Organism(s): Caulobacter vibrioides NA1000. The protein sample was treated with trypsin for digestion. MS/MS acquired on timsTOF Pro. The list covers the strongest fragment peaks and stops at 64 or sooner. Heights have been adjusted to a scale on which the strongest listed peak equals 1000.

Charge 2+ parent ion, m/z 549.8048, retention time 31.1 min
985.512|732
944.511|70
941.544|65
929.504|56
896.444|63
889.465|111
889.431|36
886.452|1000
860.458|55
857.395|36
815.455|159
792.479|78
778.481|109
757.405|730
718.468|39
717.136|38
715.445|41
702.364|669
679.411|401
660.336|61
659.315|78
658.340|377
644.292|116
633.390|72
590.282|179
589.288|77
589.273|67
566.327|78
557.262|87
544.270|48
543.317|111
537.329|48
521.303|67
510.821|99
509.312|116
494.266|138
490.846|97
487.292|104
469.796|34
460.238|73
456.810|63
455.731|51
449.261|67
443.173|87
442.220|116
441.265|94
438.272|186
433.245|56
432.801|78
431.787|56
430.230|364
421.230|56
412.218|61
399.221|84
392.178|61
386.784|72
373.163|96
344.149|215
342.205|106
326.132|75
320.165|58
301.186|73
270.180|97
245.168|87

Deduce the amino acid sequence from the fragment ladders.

The precursor ion at m/z 549.8048 carries charge 2+, so its neutral mass is 1097.595 Da.

Start at 19.018 (water plus a proton) and follow the y series from the C-terminus:
y 301.186: +282.168 = unidentified residues
y 430.230: +129.044 = E
y 543.317: +113.087 = L/I
y 658.340: +115.023 = D
y 757.405: +99.065 = V
y 886.452: +129.047 = E
y 985.512: +99.060 = V
Gap from the last y ion to MH+: 113.09 = L/I

b-ion ladder, read starting at the N-terminus, from a single proton (1.007):
b 342.205: +341.198 = unidentified residues
b 441.265: +99.060 = V

So far the sequence reads LVEVDLE<gap 282.168>, with masses in place of the unread parts. Read L as L or I.

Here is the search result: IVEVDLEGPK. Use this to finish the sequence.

GPK weighs 282.169, for the gap of 282.168.
The peptide's calculated mass is 1097.597 Da.

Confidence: secure
Peak identities: y3 = 301.186 | b3 = 342.205 | y4-H2O = 412.218 | y4 = 430.230 | b4 = 441.265 | y5 = 543.317 | y6 = 658.340 | y7 = 757.405 | y8 = 886.452 | y9 = 985.512